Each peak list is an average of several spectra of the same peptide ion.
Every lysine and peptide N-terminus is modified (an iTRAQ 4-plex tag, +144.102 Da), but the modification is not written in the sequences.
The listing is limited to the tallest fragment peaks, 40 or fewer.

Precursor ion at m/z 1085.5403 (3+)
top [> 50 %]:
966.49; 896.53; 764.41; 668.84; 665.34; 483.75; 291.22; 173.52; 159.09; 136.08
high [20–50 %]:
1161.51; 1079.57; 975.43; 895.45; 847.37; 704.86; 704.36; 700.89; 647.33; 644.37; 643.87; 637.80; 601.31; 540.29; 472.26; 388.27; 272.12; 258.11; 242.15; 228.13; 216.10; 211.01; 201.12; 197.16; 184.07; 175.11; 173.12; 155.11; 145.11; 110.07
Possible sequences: {"NDNIMDQWIFSSLQSLINSVHTEM(+15.99)K": 0.60}
Annotated peaks: 110.07 imm(H) | 145.11 tag ion | 159.09 imm(W) | 291.22 y1 | 601.31 b4 | 847.37 b6 | 975.43 b7 | 1161.51 b8

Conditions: Organism(s): Plasmodium falciparum. Fragmentation used: HCD.